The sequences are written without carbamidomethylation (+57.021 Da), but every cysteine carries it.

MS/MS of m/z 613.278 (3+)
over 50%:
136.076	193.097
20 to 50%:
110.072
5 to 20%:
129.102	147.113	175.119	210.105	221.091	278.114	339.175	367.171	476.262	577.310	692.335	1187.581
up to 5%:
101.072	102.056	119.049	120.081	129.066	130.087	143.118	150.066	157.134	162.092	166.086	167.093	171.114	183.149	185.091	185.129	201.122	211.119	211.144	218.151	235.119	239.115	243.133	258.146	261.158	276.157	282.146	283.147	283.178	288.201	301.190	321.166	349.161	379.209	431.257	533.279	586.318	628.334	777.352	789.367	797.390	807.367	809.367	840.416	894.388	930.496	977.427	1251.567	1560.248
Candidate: GYGATHPLM[Oxidation]SN[Deamidated]DTPFGR
P(correct): 0.99
PTMs: oxidation on M9 and deamidation on N11
Chemical formula: C79H116N22O27S
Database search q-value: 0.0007
Residues whose order the peaks leave open: G1-Y2, A4-H6, P7-L8, F15-G16
Fragment ions:
GA-CO internal 101.072
imm(H) 110.072
imm(F) 120.081
GA internal 129.066
imm(Y) 136.076
y1 175.119
PL-CO internal 183.149
a2 193.097
TH-CO internal 211.119
PL internal 211.144
b2 221.091
HP internal 235.119
TH internal 239.115
b3 278.114
GATH internal 367.171
y3 379.209
y4 476.262
y5 577.310
y6 692.335
y7-H2O 789.367
b8 797.390
y7 807.367
y15(2+) 809.367
y8 894.388
y9-CH4SO 977.427
y11 1251.567

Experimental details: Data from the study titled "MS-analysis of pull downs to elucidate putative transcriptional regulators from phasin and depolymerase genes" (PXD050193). The material is from Cupriavidus necator H16. Promoter pull-down assays with crude protein extracts of a Ralstonia eutropha (Cupriavidus necator) H16-derived PHA copolymer-producing strain were used to find putative transcriptional regulators of the phasin gene phaP1 and the depolymerase genes phaZ3 and phaZ5. Extracts came from the growth phase (24 h, basal PHA) and the PHA-accumulation phase (72 h) on canola oil. The sample: strain: Re2058/pCB113 (derived from H16); material: promoter pull-down eluate from crude protein extract; medium: mineral salts medium with canola oil and urea; treatment: promoter DNA pull-down. The proteins had been digested by trypsin. What were the spectra measured on? Q Exactive HF. Processing: isotope clusters collapsed and converted to charge 1; other peaks left as measured.